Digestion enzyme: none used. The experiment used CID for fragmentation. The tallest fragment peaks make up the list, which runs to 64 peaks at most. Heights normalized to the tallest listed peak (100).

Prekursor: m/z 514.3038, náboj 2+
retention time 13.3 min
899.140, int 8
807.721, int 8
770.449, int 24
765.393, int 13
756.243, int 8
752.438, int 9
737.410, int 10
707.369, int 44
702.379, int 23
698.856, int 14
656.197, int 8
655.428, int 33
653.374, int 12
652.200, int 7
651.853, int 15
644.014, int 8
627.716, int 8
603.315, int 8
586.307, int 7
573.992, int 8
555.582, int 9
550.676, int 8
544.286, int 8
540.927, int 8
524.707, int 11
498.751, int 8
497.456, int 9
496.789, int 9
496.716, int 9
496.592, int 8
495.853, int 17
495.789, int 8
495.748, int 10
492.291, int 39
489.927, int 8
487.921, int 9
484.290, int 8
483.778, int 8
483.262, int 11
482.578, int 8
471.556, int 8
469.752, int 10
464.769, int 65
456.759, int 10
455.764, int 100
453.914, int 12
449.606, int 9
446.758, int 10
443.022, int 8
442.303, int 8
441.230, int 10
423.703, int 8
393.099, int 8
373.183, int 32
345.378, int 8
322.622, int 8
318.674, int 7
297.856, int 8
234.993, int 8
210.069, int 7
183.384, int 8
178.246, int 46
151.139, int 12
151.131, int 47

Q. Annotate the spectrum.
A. {"b3+": 373.183, "y4+": 442.303, "b8-H2O++": 446.758, "b8++": 455.764, "b5+": 586.307, "y6+": 655.428, "y7-H2O+": 752.438, "b7-NH3+": 765.393, "y7+": 770.449}

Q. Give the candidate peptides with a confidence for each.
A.
#1 TRDGRPVKV (almost certain, 98%)

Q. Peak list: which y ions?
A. y4, y6 and y7.

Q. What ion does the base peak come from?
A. The ion observed at m/z 455.764 is b8++. It represents the first 8 residues (TRDGRPVK), charge 2+.

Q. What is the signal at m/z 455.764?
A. The ion observed at m/z 455.764 is b8++. It represents the first 8 residues (TRDGRPVK), charge 2+.